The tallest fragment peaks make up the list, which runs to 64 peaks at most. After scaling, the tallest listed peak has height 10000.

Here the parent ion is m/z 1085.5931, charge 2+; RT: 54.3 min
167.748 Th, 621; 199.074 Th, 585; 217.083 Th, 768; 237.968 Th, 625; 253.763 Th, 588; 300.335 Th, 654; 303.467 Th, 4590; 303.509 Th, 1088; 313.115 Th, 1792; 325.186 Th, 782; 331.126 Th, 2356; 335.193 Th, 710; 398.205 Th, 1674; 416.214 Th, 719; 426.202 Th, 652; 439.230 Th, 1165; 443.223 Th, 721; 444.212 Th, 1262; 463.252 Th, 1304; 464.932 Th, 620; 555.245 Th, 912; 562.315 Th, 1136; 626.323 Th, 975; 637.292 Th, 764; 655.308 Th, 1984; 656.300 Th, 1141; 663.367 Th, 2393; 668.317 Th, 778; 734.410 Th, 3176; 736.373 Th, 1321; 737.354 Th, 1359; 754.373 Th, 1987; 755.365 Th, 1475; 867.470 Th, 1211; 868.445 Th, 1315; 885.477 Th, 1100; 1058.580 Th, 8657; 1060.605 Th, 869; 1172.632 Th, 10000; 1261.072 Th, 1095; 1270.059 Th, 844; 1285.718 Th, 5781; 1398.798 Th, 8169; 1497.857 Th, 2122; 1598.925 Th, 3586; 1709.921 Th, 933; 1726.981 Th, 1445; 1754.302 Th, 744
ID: ESNIQTVLINPNIATVQTSK
Estimated confidence: 0.99
Competing matches: none close
Chemical formula: C93H160N26O33 | Calculated monoisotopic mass: 2169.1641 Da | Bonds covered: 14 of 19 | Protein: Multifunctional protein r (r, P05990) | Protein's organism: Drosophila melanogaster | Measured neutral mass: 2169.172 Da | Residues the ladder does not order: E1-S2, P11-I13, T18-K20
Peak assignments: 199.07 is b(2)-H2O; 217.08 is b(2); 313.12 is b(3)-H2O; 325.19 is internal INP; 331.13 is b(3); 335.19 is y(3); 416.21 is a(4); 426.20 is b(4)-H2O; 439.23 is internal INPN; 443.22 is internal SNIQ; 444.21 is b(4); 463.25 is y(4); 555.25 is b(5)-NH3; 562.32 is y(5); 655.31 is b(6)-H2O; 656.30 is b(6)-NH3; 663.37 is y(6); 734.41 is y(7); 754.37 is b(7)-H2O; 755.37 is b(7)-NH3; 867.47 is b(8)-H2O; 868.45 is b(8)-NH3; 885.48 is b(8); 1058.58 is y(10); 1172.63 is y(11); 1285.72 is y(12); 1398.80 is y(13); 1497.86 is y(14); 1598.93 is y(15); 1709.92 is y(16)-NH3; 1726.98 is y(16)

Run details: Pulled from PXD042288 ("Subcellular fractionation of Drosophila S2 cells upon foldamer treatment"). The origin of the sample is Drosophila melanogaster. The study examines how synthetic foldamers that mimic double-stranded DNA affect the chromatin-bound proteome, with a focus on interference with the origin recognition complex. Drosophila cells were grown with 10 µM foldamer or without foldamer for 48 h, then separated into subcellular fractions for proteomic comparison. Sample conditions: material: cultured cells; medium: Schneider's Drosophila medium; time: 48 h. The protease used was trypsin. Instrument = Q Exactive HF; fragmentation = HCD.